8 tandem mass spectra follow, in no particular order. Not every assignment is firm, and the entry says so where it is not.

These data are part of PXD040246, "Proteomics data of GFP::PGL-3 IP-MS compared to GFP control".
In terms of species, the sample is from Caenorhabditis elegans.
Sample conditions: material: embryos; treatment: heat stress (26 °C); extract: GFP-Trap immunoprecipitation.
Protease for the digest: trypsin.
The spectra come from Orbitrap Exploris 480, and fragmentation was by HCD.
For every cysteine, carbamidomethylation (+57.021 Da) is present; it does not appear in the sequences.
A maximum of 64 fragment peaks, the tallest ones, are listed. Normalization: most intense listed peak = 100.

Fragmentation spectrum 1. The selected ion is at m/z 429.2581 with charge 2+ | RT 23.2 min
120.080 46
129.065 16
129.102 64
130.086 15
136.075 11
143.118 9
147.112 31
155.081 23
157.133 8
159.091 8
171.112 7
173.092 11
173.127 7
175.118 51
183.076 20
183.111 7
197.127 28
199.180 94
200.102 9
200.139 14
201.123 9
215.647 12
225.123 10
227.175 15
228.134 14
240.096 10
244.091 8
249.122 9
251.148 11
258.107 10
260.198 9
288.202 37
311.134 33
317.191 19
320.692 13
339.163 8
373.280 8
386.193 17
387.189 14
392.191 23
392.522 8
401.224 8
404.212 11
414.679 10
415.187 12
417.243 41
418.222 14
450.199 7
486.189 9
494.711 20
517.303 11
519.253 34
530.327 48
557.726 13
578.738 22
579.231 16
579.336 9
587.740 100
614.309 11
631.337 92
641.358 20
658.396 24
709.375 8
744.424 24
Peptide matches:
1. LINIQEK | likely, 80%
Labelled peaks: 199.180 = a2 | 631.337 = y5 | 129.102 = y1-H2O | 147.112 = y1 | 744.424 = y6 | 227.175 = b2 | 130.086 = y1-NH3 | 387.189 = y3-NH3 | 404.212 = y3 | 614.309 = y5-NH3 | 517.303 = y4

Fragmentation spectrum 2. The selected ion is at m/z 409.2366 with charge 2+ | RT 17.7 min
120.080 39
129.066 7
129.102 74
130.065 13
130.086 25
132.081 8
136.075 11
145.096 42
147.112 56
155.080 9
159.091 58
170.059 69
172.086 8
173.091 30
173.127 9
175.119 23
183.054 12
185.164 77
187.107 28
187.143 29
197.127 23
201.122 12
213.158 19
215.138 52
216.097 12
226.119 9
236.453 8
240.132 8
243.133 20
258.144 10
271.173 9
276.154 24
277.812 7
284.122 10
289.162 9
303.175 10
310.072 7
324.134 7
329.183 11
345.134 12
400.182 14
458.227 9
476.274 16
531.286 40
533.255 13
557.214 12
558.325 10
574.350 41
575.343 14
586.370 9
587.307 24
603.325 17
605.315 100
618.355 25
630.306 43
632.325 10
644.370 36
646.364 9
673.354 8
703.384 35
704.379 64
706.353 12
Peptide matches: no peptide assigned

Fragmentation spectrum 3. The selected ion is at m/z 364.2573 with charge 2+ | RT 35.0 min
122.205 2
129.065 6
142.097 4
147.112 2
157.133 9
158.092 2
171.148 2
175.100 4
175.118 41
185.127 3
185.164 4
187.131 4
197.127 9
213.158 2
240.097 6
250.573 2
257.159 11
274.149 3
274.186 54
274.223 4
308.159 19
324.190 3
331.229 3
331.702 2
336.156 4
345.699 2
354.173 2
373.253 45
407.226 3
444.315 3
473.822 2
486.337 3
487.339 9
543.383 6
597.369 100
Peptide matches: unidentified

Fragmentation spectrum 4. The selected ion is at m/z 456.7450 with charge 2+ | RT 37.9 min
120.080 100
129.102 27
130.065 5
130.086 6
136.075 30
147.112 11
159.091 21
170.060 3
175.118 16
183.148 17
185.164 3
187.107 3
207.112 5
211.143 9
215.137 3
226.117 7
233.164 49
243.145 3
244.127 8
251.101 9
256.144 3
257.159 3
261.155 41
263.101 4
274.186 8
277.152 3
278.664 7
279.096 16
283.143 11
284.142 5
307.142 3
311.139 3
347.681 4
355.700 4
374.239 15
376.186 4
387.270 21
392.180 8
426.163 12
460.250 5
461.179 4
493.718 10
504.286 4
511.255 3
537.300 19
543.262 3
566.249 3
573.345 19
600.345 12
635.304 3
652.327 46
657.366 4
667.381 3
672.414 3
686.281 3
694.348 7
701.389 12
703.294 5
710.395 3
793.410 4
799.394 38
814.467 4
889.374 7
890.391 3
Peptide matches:
1. LFDYLNK | very likely, 90%
Share of listed intensity explained: 61%
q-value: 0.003
Order not fixed by the main ion series: none
Labelled peaks: 120.080 = imm. F | 233.164 = a2 | 652.327 = b5 | 261.155 = b2 | 799.394 = y6 | 136.075 = imm. Y | 129.102 = y1-H2O | 537.300 = y4 | 279.096 = internal DY | 374.239 = y3 | 426.163 = internal FDY | 147.112 = y1 | 251.101 = internal DY-CO | 392.180 = internal DYL | 244.127 = y2-NH3 | 130.086 = y1-NH3 | 263.101 = internal FD | 376.186 = b3 | 277.152 = internal YL | 243.145 = b2-H2O | 635.304 = y5-NH3

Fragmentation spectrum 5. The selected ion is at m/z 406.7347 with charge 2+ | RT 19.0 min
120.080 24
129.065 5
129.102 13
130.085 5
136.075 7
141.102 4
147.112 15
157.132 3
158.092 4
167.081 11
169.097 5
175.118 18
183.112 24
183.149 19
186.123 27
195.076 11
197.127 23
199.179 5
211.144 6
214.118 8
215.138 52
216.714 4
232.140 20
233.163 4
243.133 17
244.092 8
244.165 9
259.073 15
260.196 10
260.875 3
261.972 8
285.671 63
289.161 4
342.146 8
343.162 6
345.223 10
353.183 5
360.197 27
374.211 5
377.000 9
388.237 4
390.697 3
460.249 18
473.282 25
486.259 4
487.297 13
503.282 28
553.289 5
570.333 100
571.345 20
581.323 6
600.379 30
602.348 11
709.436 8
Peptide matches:
1. LEPLANR | likely, 80%
Labelled peaks: 570.333 = y5 | 285.671 = y5++ | 215.138 = a2 | 360.197 = y3 | 473.282 = y4 | 175.118 = y1 | 243.133 = b2 | 289.161 = y2 | 158.092 = y1-NH3

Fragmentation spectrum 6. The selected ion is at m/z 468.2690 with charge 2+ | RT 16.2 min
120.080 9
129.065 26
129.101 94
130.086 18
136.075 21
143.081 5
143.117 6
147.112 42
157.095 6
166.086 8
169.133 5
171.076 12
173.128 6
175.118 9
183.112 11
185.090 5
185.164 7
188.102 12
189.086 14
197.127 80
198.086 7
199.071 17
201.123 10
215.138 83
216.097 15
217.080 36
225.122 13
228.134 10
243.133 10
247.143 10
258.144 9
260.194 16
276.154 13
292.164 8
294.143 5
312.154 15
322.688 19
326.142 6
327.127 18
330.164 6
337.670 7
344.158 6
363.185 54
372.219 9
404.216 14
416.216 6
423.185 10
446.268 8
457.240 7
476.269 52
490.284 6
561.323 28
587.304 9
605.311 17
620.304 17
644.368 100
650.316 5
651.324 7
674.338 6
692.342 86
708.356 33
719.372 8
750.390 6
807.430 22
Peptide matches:
1. KYPTLASR | long shot, 30%
Labelled peaks: 644.368 = y6 | 807.430 = y7 | 136.075 = imm. Y | 322.688 = y6++ | 404.216 = y7++ | 175.118 = y1 | 292.164 = b2 | 446.268 = y4

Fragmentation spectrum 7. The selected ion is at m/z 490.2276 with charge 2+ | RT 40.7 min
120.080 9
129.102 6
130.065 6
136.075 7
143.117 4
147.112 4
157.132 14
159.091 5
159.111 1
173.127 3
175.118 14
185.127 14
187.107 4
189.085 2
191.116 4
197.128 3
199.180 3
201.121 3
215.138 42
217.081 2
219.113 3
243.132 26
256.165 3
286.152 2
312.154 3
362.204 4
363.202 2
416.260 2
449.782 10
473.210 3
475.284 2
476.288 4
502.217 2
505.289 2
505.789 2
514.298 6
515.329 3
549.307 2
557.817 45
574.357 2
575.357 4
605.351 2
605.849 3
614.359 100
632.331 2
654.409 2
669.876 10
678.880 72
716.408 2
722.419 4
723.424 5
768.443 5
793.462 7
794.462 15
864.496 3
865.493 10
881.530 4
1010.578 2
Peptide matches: no peptide assigned

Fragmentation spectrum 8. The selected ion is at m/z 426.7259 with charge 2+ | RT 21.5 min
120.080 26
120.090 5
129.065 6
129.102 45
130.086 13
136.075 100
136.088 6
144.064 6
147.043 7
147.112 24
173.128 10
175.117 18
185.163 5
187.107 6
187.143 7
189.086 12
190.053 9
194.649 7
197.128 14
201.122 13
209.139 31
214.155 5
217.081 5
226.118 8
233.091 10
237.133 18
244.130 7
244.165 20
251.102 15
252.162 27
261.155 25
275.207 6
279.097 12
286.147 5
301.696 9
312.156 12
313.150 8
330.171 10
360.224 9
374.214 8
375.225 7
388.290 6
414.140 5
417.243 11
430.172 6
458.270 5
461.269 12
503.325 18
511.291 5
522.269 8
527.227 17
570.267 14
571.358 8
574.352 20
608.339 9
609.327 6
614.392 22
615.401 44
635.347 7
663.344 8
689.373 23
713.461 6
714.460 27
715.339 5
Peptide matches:
1. YDLTVNK | near certain, 98%
Share of listed intensity explained: 35%
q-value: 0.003
Protein's organism: Caenorhabditis elegans
Order not fixed by the main ion series: none
Labelled peaks: 136.075 = imm. Y | 129.102 = y1-H2O | 261.155 = y2 | 147.112 = y1 | 689.373 = y6 | 574.352 = y5 | 251.102 = a2 | 130.086 = y1-NH3 | 461.269 = y4 | 279.097 = b2 | 360.224 = y3 | 244.130 = y2-NH3